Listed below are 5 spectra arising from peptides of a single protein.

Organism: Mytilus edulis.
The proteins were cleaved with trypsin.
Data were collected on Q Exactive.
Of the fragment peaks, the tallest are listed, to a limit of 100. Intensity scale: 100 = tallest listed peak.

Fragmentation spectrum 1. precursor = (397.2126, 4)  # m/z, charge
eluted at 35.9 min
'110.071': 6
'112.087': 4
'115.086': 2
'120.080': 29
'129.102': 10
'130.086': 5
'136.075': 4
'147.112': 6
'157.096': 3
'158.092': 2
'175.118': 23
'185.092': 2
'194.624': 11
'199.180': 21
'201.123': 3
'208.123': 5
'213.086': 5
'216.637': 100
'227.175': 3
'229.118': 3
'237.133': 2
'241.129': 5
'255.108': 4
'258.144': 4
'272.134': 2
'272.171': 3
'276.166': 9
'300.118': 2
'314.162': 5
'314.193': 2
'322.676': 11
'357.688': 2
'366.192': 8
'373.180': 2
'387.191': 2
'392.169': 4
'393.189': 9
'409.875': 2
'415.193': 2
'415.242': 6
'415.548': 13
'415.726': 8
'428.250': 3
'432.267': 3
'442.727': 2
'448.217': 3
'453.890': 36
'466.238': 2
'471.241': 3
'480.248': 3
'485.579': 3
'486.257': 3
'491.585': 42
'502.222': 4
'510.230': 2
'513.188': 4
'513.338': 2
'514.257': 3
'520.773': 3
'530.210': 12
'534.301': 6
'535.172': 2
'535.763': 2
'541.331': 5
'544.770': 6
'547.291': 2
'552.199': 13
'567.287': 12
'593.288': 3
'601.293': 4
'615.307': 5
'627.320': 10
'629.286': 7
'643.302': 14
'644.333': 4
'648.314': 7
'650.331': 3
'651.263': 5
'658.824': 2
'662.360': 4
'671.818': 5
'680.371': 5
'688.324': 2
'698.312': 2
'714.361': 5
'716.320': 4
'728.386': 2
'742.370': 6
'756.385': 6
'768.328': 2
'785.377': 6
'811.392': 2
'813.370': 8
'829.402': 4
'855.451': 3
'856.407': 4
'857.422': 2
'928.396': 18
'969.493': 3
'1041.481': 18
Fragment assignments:
y_1	175.118
y_3	432.267
y_3^2	216.637
y_4	547.291
y_5^2	322.676
y_6^2	366.192
y_7^2	415.726
y_8^2	480.248
y_9^2	544.770
y_10^3	415.548
y_11^3	453.890
y_12^3	491.585
b_2	227.175
b_6	756.385
b_7	855.451
b_12^3	471.241
y_1-NH3	158.092
y_2-NH3	314.193
y_3-NH3	415.242
y_3-NH3^2	208.123
y_5-NH3	627.320
y_5-NH3^2	314.162
y_9-H2O^2	535.763
y_11-NH3^2	671.818
a_2	199.180
a_6	728.386
internal-SP-CO	157.096
internal-SP	185.092
internal-ID-CO	201.123
internal-PD	213.086
internal-ID	229.118
internal-DR	272.134
internal-SPD	300.118
internal-DTR	373.180
internal-REE	415.193
internal-IDRE	514.257
imm(R-NH3)	112.087
First choice: LIDREEVSPDTRR, 99%

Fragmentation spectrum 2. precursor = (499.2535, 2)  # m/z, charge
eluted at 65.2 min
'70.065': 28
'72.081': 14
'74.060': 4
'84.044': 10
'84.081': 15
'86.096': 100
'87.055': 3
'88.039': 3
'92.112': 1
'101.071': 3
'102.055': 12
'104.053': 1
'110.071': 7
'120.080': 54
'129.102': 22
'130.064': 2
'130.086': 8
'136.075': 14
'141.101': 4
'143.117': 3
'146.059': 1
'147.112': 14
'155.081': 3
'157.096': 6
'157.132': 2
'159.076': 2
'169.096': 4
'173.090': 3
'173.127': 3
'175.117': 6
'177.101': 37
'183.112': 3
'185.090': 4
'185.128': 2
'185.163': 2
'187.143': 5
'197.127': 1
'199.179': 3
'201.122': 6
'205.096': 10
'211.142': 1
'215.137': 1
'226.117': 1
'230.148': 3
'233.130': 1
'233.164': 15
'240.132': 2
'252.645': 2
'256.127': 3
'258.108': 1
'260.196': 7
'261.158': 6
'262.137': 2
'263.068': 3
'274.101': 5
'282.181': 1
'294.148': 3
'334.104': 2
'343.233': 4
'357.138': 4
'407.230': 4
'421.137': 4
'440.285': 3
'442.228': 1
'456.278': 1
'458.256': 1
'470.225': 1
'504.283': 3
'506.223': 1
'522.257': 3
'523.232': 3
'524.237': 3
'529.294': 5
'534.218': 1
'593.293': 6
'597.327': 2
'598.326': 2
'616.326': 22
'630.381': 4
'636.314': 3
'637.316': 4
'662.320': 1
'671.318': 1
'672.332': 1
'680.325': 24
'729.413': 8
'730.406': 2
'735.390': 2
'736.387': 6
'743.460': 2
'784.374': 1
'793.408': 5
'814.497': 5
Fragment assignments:
y_1	147.112
y_2	260.196
y_3	407.230
y_4	522.257
y_5	593.293
y_6	680.325
y_7	793.408
b_2	205.096
y_1-H2O	129.102
y_1-NH3	130.086
y_3-CH4SO	343.233
y_4-CH4SO	458.256
y_5-CH4SO	529.294
y_6-CH4SO	616.326
y_6-H2O	662.320
y_7-CH4SO	729.413
a_2	177.101
internal-SA	159.076
internal-IS-CO	173.127
internal-IS-H2O	183.112
internal-IS	201.122
internal-FI-CO	233.164
internal-FI	261.158
internal-DM[+15.9949]	263.068
internal-SAD	274.101
internal-ADM[+15.9949]	334.104
internal-SADM[+15.9949]	421.137
imm(K-NH3)	84.081
imm(L/I)	86.096
imm(D)	88.039
imm(M)	104.053
imm(F)	120.080
First choice: GFISADM[+15.9949]IK, 99%

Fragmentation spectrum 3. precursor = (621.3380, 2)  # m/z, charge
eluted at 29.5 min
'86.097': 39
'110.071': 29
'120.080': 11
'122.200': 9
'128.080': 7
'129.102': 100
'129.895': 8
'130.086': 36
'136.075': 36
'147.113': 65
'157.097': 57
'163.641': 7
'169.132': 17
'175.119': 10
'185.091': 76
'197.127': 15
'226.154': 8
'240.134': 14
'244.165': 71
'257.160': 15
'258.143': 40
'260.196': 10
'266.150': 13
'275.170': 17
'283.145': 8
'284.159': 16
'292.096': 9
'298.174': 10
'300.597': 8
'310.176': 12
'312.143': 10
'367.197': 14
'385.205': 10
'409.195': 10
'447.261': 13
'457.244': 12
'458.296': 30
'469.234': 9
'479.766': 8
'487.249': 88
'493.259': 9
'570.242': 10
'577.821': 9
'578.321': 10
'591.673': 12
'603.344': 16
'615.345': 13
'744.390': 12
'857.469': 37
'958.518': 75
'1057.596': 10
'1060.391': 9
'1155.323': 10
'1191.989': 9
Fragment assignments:
y_1	147.113
y_2	275.170
y_4	487.249
y_5	615.345
y_6	744.390
y_7	857.469
y_8	958.518
y_8^2	479.766
y_10^2	577.821
b_2	185.091
b_3	284.159
b_4	385.205
y_1-H2O	129.102
y_1-NH3	130.086
y_2-H2O	257.160
y_2-NH3	258.143
y_4-H2O	469.234
b_3-H2O	266.150
b_4-H2O	367.197
a_2	157.097
internal-PV-CO	169.132
internal-PV	197.127
internal-KP	226.154
internal-PVT	298.174
imm(L/I)	86.097
y_10^2+i	578.321
First choice: SPVTLEKPDQK, 99%

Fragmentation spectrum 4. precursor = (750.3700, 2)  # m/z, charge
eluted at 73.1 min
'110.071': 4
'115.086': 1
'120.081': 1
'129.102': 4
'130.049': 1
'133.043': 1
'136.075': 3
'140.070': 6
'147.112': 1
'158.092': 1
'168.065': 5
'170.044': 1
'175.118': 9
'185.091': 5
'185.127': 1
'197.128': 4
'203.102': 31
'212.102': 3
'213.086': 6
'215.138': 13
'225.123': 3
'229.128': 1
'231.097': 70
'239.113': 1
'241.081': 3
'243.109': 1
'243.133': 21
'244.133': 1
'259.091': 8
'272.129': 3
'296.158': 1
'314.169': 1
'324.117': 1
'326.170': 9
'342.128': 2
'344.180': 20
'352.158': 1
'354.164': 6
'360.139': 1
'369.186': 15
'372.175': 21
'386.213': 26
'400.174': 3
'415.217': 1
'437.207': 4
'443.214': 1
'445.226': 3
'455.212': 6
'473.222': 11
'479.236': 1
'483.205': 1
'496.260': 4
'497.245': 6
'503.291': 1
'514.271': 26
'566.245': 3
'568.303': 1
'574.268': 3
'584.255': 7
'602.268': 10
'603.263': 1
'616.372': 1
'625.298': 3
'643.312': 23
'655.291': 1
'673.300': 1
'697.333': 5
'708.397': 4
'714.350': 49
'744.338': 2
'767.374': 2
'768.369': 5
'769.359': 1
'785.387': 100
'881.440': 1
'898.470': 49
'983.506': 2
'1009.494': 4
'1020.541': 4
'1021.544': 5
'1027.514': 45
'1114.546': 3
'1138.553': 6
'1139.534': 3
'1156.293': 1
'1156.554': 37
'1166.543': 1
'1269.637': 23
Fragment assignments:
y_1	175.118
y_3	386.213
y_4	514.271
y_5	643.312
y_6	714.350
y_7	785.387
y_8	898.470
y_9	1027.514
y_10	1156.554
y_11	1269.637
b_2	231.097
b_3	344.180
b_4	473.222
b_5	602.268
y_1-NH3	158.092
y_3-NH3	369.186
y_4-H2O	496.260
y_4-NH3	497.245
y_5-H2O	625.298
y_7-H2O	767.374
y_8-NH3	881.440
y_9-H2O	1009.494
y_10-H2O	1138.553
y_10-NH3	1139.534
b_2-H2O	213.086
b_3-H2O	326.170
b_4-H2O	455.212
b_5-H2O	584.255
b_6-H2O	697.333
b_7-H2O	768.369
a_2	203.102
a_4	445.226
a_5	574.268
internal-IA	185.127
internal-PN	212.102
internal-EL-CO	215.138
internal-EL-H2O	225.123
internal-EE-H2O	241.081
internal-EL	243.133
internal-EE	259.091
internal-EIA-H2O	296.158
internal-EIA	314.169
internal-ELE-H2O	354.164
internal-ELE	372.175
internal-EEIA	443.214
First choice: TELEEIAAEQPNR, 99%

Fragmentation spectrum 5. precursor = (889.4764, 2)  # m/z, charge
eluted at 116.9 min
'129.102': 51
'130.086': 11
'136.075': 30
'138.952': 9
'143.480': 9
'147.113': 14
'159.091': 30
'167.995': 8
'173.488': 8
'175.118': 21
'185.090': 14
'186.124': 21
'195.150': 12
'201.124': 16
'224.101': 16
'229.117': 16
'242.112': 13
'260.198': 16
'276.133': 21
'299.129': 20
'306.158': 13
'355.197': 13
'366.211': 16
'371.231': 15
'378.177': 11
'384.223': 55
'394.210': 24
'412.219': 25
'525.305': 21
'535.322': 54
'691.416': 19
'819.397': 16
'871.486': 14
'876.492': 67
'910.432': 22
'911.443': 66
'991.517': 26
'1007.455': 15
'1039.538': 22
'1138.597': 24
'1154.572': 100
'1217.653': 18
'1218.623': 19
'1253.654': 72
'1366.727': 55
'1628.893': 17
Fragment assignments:
y_1	147.113
y_2	260.198
y_4	535.322
y_6	691.416
y_8	876.492
y_9	991.517
y_10	1154.572
y_11	1253.654
y_12	1366.727
b_3	242.112
b_4	299.129
b_5	412.219
b_6	525.305
y_1-H2O	129.102
y_1-NH3	130.086
y_3-NH3	371.231
b_3-H2O	224.101
b_5-H2O	394.210
a_5	384.223
internal-PS	185.090
internal-FQ	276.133
internal-PSGL	355.197
imm(Y)	136.075
First choice: GPSGLLVYDGQGVFQIK, 99%

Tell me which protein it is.
NADH-cytochrome b5 reductase (MEDL_24810, A0A8S3RX71).

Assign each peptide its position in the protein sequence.
SPVTLEKPDQK (37-47), LIDREEVSPDTRR (52-64), GPSGLLVYDGQGVFQIK (149-165), TELEEIAAEQPNR (225-237), GFISADMIK (256-264).

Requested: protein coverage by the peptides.
63 of 306 amino acid residues (21%).